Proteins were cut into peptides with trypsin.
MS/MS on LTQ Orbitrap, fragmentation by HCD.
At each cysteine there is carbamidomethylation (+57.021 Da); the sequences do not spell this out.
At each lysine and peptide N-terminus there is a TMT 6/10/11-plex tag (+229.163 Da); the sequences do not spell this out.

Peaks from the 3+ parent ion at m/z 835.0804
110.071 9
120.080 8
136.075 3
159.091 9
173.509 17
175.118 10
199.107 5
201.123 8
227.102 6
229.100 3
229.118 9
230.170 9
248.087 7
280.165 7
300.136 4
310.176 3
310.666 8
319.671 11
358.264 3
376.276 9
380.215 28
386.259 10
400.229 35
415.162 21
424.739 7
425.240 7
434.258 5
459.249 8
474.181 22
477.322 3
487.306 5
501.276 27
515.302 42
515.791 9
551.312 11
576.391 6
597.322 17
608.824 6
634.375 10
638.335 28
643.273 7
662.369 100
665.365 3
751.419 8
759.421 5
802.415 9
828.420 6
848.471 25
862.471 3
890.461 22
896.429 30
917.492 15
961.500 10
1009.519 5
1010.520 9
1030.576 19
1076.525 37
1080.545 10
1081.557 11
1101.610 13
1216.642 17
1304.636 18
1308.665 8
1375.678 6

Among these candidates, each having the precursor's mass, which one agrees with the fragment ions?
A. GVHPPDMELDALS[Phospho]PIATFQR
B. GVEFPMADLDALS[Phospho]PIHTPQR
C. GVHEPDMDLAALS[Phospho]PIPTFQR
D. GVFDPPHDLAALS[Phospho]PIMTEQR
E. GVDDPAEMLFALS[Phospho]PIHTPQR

GVEFPMADLDALS[Phospho]PIHTPQR (B).

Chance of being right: 0.99
Fragment matches:
110.07	imm(H)
120.08	imm(F)
175.12	y1+
199.11	internal-TP
201.12	internal-VE-CO
229.10	internal-PM
229.12	internal-VE
230.17	whole tag
300.14	internal-PMA
310.67	y5-H2O++
319.67	y5++
358.26	a2+
386.26	b2+
400.23	y3+
415.16	internal-PMAD
424.74	y7++
425.24	y7++ M+1
459.25	y8-H3PO4++
487.31	a3+
501.28	y4+
515.30	b3+
515.79	y9-H3PO4++
551.31	y10-H3PO4++
608.82	y11-H3PO4++
634.38	a4+
638.34	y5+
643.27	internal-PMADLD
662.37	b4+
665.37	y12-H3PO4++
751.42	y6+
759.42	b5+
802.42	precursor-H3PO4+++
848.47	y7+
862.47	a6+
890.46	b6+
917.49	y8-H3PO4+
961.50	b7+
1030.58	y9-H3PO4+
1076.53	b8+
1101.61	y10-H3PO4+
1216.64	y11-H3PO4+
1304.64	b10+
1375.68	b11+